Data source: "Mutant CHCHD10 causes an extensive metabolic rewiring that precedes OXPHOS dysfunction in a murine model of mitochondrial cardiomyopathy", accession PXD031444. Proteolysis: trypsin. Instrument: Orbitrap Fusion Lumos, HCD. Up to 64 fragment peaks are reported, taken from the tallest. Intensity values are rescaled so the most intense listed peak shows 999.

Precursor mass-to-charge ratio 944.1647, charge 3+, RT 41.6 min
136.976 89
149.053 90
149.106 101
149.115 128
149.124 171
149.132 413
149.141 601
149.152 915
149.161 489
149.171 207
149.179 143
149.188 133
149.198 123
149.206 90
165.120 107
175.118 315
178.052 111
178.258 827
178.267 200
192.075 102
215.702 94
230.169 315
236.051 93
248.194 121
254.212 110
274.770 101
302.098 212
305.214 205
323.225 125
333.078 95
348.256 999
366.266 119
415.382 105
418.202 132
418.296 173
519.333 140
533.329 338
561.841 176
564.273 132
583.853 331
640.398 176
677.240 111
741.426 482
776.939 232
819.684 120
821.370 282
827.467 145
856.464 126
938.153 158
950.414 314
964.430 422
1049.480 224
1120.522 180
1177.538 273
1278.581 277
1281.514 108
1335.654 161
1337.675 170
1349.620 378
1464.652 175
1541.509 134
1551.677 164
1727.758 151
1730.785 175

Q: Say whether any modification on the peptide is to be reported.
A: Yes. Modification list: a TMTpro tag on the N-terminus, a TMTpro tag on K1 and deamidation on N9.

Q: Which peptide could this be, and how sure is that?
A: [TMTpro]-K[TMTpro]AEGATLSN[Deamidated]ATGAVESTSQAGDR
Estimated confidence: near certain, 99%

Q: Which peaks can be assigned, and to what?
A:
y1+	175.118
intact tag	305.214
y4+	418.202
b5++	533.329
b6++	583.853
b7++	640.398
b9++	741.426
b10++	776.939
y8+	821.370
b11++	827.467
precursor-H2O+++	938.153
y9+	950.414
y10+	1049.480
y11+	1120.522
y12+	1177.538
y13+	1278.581
y14+	1349.620
y15+	1464.652
y16+	1551.677